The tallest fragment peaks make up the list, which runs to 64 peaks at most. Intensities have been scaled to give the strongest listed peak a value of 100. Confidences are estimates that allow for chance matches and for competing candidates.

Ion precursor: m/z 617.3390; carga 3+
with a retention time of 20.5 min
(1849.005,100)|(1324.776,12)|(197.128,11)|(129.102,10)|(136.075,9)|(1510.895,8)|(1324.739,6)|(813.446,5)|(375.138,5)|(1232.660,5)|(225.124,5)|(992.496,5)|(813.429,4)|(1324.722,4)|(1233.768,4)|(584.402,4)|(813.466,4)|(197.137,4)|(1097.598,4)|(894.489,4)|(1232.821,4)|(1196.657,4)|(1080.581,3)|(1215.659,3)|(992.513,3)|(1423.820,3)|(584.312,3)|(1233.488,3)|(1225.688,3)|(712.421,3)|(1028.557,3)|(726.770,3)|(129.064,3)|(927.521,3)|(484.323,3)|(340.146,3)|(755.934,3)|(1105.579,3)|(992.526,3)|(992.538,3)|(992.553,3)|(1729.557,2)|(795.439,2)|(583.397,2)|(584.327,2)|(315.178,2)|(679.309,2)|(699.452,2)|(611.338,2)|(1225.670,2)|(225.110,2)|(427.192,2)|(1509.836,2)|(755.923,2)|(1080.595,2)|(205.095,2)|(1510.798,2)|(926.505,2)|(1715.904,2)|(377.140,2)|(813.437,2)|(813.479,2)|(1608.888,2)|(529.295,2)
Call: [Gln->pyro-Glu]-QIDSVKVWPRRPTGEV
ID confidence: fairly confident, 90%
Modified residues: cyclisation to pyroglutamate on the N-terminus; Elemental formula: C83H132N24O24; Precursor error: +5.7 ppm; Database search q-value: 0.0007; Source protein: Alpha-2-HS-glycoprotein (AHSG, P12763); Residues: 62-77; Species: Bos taurus; Measured neutral mass: 1848.995 Da; Order not shown by the fragments: Q1-I2, W8-V16
Matched peaks: y9 1097.598, y10 +V 1196.657, y11 +K 1324.739, y12 +V 1423.820, y12(2+) 712.421, y13 +S 1510.895, y13(2+) 755.923, y14(2+) +D 813.446, b2 +[Gln->pyro-Glu]-QI 225.124, b3 +D 340.146, b4 +S 427.192, y8-NH3 894.489, y9-NH3 1080.581, y14-NH3 1608.888, b15-NH3 1715.904, a2 197.128, parent-H2O(3+) 611.338

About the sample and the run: The sample material stems from Homo sapiens. Conditions of this sample: run type: fraction series; strain: IHW09063; material: HLA-homozygous B lymphoblastoid cells; medium: RPMI with 15% fetal bovine serum and sodium pyruvate; extract: HLA-DQ-bound peptides (SPVL3 antibody affinity eluate); fraction: RP-HPLC fraction 21. A protease was not used on the sample before the peptides were measured. Instrument of acquisition: TripleTOF 5600.